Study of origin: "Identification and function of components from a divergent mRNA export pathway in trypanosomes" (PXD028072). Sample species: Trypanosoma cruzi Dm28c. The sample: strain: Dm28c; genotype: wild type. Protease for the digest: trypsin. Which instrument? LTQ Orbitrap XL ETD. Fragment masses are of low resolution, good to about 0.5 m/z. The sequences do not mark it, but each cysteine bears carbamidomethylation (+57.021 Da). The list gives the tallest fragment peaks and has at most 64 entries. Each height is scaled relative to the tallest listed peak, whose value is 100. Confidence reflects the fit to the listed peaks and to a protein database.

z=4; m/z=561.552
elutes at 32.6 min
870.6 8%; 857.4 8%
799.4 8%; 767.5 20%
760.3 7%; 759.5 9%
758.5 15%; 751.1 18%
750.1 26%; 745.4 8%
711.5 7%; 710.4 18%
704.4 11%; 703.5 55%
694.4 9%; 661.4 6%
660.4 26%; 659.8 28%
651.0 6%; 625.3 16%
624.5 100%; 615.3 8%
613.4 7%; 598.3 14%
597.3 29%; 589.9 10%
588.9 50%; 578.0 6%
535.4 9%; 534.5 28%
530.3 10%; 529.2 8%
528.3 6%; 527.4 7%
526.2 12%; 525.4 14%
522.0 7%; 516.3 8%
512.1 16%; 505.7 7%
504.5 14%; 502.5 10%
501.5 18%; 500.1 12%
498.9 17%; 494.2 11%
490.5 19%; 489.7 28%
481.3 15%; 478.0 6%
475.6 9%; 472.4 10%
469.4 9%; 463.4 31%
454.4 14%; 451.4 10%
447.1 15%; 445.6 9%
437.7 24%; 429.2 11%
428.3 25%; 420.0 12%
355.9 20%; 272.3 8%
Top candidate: RAQIAGLQSAASSTRPTPSSTR
Chance of being right: 99%
Mods: none; Elemental formula: C91H159N33O33; Calculated monoisotopic mass: 2242.1778 Da; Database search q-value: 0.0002; Observed mass: 2242.179 Da; Residues whose order the peaks leave open: R1-G6, S13-R15, P16-R22
Fragment ions:
355.9 → b7(2+) or b3
451.4 → y8(2+) or b4-H2O
463.4 → b9(2+)
469.4 → b4 or y14(3+)
498.9 → b10(2+)
529.2 → y5-H2O
534.5 → b11(2+)
578.0 → b12(2+)
588.9 → y11(2+)
597.3 → b6
598.3 → b6 iso1
615.3 → y12-H2O(2+)
624.5 → y12(2+)
659.8 → y13(2+)
703.5 → y14(2+)
710.4 → b7
711.5 → b7 iso1
745.4 → y7
750.1 → b15(2+)
767.5 → y15(2+)